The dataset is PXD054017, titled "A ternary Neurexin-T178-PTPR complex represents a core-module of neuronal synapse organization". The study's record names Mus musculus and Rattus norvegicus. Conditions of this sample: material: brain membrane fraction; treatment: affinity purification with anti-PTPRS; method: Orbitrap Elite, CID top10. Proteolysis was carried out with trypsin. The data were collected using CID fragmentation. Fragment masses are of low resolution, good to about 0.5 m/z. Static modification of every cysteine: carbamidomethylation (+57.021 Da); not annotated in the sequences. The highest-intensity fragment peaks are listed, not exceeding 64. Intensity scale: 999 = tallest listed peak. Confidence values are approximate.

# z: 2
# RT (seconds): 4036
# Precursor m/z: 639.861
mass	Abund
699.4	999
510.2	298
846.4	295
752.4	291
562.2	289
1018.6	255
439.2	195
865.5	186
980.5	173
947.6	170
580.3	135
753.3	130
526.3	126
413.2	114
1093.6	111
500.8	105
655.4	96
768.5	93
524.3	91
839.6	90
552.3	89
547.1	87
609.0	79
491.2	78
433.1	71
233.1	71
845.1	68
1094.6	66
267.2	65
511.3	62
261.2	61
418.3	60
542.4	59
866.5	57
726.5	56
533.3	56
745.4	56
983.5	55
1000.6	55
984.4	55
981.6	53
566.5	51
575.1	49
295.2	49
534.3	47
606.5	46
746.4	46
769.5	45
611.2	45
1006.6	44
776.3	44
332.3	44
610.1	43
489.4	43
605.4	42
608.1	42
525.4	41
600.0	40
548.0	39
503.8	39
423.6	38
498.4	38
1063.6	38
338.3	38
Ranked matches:
1. FLATFPLASVGR, probability 0.99
Elemental formula: C61H95N15O15 | Matched intensity: 41% | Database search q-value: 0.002 | Observed mass: 1277.707 Da | Order not fixed by the main ion series: P6-L7, S9-R12
Matched peaks: 418.3 is y(4); 489.4 is y(5); 699.4 is y(7); 846.4 is y(8); 947.6 is y(9); 1018.6 is y(10); 566.5 is y(11)(2+); 261.2 is b(2); 332.3 is b(3); 580.3 is b(5); 1000.6 is y(10)-18; 500.8 is y(10)-18(2+); 562.2 is b(5)-18; 233.1 is a(2); 552.3 is a(5)